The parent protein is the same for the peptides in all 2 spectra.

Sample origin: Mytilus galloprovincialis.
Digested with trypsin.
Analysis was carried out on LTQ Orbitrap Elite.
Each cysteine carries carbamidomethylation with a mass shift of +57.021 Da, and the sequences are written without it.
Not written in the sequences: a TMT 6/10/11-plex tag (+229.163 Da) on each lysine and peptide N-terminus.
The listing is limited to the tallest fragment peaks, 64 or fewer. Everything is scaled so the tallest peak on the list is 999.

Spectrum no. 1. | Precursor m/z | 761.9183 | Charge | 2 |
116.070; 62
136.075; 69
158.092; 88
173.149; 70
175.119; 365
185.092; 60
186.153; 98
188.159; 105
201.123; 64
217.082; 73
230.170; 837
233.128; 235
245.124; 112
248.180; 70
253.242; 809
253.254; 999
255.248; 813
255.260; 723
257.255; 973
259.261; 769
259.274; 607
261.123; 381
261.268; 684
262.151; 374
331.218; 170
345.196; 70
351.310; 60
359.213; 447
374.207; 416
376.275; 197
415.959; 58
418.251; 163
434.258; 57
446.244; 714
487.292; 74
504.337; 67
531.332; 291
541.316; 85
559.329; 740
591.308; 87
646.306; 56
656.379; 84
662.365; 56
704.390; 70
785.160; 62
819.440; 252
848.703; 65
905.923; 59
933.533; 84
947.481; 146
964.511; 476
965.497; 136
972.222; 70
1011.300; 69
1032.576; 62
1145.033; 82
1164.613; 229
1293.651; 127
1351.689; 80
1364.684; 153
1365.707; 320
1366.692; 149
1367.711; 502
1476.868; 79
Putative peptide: ESIPYLLSESR [near certain]
Interpreted peaks: 136.075 (Y immonium), 158.092 (y1-NH3), 175.119 (y1), 230.170 (tag ion), 245.124 (y2-NH3), 262.151 (y2), 331.218 (a1), 359.213 (b1), 374.207 (int(IPY)), 418.251 (a2), 446.244 (b2), 487.292 (int(IPYL)), 531.332 (a3), 541.316 (b3-H2O), 559.329 (b3), 591.308 (y5), 656.379 (b4), 704.390 (y6), 819.440 (b5), 947.481 (y8-NH3), 964.511 (y8), 1164.613 (y10)

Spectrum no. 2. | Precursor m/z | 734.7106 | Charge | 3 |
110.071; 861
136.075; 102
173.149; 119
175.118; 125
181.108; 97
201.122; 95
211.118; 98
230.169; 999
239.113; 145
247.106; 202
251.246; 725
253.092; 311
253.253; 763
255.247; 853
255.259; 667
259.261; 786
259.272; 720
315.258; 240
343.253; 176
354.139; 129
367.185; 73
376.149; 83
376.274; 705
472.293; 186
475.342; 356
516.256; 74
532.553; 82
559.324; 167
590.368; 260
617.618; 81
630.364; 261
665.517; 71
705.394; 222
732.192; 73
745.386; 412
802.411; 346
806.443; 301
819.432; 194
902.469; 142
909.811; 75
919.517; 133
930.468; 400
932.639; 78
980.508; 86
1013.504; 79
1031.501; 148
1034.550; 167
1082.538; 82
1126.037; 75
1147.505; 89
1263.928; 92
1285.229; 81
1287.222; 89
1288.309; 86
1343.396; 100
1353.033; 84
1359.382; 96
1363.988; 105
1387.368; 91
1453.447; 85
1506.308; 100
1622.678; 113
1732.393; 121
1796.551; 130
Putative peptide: IESADGQTHDLTDDVK [near certain]
Interpreted peaks: 110.071 (H immonium), 230.169 (tag ion), 315.258 (a1), 343.253 (b1), 354.139 (int(THD)), 376.274 (y1), 472.293 (b2), 475.342 (y2), 559.324 (b3), 590.368 (y3), 630.364 (b4), 705.394 (y4), 745.386 (b5), 802.411 (b6), 806.443 (y5), 902.469 (a7), 919.517 (y6), 930.468 (b7), 1013.504 (b8-H2O), 1034.550 (y7)

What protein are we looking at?
Insulin-like growth factor 2 receptor (MGAL_10B031949, A0A8B6CYI6).